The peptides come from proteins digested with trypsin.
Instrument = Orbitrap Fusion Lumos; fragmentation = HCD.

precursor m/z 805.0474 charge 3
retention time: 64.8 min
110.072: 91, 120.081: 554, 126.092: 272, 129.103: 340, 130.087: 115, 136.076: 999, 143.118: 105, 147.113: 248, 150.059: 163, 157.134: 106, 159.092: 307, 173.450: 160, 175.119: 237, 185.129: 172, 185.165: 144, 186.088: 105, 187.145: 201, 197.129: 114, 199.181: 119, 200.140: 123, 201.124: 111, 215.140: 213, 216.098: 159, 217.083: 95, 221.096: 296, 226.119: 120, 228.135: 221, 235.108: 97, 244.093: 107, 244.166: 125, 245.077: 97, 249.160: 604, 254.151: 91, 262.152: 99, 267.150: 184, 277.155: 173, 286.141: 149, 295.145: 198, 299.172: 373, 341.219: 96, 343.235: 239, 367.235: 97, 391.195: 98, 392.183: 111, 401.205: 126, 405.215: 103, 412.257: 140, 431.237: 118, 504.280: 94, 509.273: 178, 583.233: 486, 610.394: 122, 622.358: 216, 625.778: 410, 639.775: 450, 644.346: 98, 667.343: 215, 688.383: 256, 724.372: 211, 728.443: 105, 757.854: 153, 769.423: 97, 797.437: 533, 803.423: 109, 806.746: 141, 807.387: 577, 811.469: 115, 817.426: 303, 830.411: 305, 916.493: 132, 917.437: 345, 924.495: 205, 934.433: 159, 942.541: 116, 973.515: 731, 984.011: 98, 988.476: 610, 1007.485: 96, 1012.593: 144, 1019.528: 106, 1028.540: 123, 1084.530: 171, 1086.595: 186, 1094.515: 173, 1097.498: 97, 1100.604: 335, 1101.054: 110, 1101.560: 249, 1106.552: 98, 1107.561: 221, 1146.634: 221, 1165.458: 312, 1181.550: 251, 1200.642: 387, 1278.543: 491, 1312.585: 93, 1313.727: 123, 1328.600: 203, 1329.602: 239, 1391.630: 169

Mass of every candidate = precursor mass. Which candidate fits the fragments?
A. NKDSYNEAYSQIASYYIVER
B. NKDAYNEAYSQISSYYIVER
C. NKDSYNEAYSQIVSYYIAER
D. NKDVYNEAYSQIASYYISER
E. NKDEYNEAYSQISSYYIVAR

Chosen: D (NKDVYNEAYSQIASYYISER).

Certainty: 0.99
Peak assignments: y1 175.119 | y3 391.195 | y4 504.280 | y5 667.343 | y6 830.411 | y7 917.437 | y8 988.476 | y9 1101.560 | b8 934.433 | b9 1097.498 | b11 1312.585 | y9-17 1084.530 | b2-17 226.119 | imm(Y) 136.076